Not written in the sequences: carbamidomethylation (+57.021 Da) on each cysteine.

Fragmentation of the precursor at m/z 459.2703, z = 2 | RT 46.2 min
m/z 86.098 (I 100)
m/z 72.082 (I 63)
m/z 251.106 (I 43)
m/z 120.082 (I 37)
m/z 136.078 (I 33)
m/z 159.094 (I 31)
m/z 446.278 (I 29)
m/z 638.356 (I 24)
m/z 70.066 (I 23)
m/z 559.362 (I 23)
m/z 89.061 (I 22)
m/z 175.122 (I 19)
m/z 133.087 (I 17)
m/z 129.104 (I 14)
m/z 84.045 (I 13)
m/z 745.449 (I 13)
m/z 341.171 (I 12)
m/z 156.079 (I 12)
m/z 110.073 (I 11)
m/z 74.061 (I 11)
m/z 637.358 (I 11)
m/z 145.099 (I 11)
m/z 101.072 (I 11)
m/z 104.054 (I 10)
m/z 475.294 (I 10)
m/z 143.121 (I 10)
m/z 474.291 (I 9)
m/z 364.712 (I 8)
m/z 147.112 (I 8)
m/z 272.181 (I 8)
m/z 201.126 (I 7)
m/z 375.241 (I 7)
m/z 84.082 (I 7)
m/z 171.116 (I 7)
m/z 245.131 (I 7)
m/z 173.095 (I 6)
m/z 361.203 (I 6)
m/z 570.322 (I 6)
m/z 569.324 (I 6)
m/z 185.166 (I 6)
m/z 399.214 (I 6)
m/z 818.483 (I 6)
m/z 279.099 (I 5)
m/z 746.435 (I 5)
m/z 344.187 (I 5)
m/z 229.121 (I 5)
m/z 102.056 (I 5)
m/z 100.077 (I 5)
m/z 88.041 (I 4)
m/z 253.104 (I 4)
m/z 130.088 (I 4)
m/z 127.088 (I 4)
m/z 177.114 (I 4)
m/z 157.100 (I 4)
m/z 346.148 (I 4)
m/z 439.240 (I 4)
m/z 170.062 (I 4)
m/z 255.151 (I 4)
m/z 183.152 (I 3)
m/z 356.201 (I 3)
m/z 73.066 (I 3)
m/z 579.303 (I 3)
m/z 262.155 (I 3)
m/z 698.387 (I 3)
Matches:
1) ATWLALSR: 99%
Chemical formula: C42H68N12O11 | Precursor error: +14.1 ppm | Matched intensity: 33% | Bond coverage: 6 of 7 | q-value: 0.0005 | Protein: Sodium/potassium-transporting ATPase subunit alpha-1 (ATP1A1, P05023) | Residues: 416-423 | Protein's organism: Homo sapiens | Residues the ladder does not order: A1-T2
Identified fragments:
175.12,y1
262.16,y2
375.24,y3
446.28,y4
559.36,y5
745.45,y6
173.10,b2
245.13,y2-NH3
364.71,y6-NH3^2
145.10,a2
74.06,Imm-T
86.10,Imm-L/I
159.09,Imm-W

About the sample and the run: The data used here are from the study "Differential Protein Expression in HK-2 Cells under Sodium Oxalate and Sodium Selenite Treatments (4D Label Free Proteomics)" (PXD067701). Sample species: Homo sapiens. The sample: strain: HK-2; material: cells. Protein digestion was performed with trypsin. Fragment spectra were generated by HCD and measured on Q Exactive.